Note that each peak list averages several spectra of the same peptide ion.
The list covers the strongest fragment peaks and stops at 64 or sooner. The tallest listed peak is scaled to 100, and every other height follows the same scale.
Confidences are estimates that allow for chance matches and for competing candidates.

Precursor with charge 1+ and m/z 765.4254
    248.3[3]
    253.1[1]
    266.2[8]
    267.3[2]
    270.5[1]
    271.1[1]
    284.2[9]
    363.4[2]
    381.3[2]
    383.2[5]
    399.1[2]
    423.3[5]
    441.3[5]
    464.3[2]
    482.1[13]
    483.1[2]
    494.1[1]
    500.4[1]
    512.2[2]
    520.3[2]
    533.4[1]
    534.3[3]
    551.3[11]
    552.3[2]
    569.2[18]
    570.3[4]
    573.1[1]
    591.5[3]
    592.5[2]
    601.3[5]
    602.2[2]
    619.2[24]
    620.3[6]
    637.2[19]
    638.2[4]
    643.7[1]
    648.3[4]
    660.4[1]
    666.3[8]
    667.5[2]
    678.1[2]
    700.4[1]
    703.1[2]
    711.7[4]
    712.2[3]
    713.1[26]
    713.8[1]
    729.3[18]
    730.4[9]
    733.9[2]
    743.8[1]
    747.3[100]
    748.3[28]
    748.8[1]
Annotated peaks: y2 at 284.2, y5 at 569.2, y6 at 666.3, b5 at 482.1, b6 at 619.2, y5-H2O at 551.3, precursor-H2O at 747.3, b5 isotope at 483.1, y5-H2O isotope at 552.3, y5 isotope at 570.3, b6 isotope at 620.3
Putative IDs: {"VPGLDHK": "99%"}
Mods: none
Molecular formula: C34H56N10O10
Explained intensity: 51%
Protein match: Glucose-6-phosphate 1-dehydrogenase (zwf, P0AC53)
Residues: 390-396
Stretches of unproven order: G3-D5

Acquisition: Organism(s): Escherichia coli. The fragments were produced by CID. Fragments were measured at unit resolution, so match them within 0.5 m/z.